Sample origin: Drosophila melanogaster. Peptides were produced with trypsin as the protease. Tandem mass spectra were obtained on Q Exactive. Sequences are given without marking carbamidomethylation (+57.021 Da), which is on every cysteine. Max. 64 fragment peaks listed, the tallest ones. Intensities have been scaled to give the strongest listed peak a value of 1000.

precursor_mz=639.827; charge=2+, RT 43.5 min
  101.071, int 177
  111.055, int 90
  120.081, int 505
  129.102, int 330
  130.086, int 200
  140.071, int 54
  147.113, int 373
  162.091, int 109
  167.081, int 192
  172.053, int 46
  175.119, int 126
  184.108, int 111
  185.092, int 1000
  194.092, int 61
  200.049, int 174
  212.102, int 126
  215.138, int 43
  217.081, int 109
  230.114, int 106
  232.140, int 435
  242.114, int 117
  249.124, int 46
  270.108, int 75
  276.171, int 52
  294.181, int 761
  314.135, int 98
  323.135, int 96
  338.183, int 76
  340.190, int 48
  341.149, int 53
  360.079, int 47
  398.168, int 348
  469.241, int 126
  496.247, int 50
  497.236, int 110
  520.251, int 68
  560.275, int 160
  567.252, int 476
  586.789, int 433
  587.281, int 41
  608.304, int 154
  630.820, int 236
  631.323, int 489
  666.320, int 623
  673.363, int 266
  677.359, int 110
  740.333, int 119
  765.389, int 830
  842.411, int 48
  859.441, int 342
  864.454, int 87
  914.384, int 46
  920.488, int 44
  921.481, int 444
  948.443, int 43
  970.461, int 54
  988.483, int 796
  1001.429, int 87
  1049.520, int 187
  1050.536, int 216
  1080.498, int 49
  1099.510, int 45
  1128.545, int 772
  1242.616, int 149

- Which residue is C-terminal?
  Arginine, i.e. R.

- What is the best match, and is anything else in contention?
  QTQGVVVGYDGR
Reliability: 99%

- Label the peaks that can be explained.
  - 765.389: y7
- 666.320: y6
- 567.252: y5
- 921.481: y9
- 232.140: y2
- 398.168: b4-NH3
- 630.820: precursor-H2O++
- 101.071: a1
- 212.102: b2-H2O
- 175.119: y1
- 497.236: b5-NH3
- 230.114: b2
- 864.454: y8
- 341.149: b3-NH3
- 496.247: b5-H2O

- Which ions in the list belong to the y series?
  y1, y2, y5, y6, y7, y8 and y9.

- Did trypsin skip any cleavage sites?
  It has none.